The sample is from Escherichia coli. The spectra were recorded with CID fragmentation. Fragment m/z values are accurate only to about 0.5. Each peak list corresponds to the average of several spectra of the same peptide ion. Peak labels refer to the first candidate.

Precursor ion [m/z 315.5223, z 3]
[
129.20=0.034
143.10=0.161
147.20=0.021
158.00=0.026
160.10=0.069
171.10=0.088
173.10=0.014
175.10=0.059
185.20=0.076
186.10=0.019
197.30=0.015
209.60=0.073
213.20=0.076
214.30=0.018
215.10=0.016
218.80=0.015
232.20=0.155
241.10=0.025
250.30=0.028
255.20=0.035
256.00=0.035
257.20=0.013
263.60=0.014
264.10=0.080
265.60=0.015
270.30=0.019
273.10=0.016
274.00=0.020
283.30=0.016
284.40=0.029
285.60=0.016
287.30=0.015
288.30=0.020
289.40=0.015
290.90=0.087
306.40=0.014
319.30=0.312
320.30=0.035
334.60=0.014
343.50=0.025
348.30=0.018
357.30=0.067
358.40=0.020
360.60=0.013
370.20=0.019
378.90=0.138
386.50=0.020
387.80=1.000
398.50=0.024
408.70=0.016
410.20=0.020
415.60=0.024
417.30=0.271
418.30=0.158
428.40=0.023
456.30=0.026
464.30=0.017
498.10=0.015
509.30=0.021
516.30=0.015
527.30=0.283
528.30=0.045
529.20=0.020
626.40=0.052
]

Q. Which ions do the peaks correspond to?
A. 143.10 -> a2, 171.10 -> b2, 175.10 -> y1, 209.60 -> y4++, 232.20 -> y2, 264.10 -> b5++, 319.30 -> y3, 357.30 -> b7++, 378.90 -> y7-H2O++, 387.80 -> y7++, 509.30 -> b5-H2O, 527.30 -> b5, 528.30 -> b5 M+1, 626.40 -> b6

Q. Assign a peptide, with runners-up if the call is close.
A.
  GIKVEVSGR (0.99)

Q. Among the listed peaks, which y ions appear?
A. y1, y2, y3, y4 and y7.

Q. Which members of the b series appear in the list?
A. b2, b5, b6 and b7.

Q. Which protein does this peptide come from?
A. Small ribosomal subunit protein uS3 (rpsC, P0A7V3), residues 148 to 156.

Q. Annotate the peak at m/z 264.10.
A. m/z 264.10 is identified as b5++, representing the first 5 residues (GIKVE), charge 2+.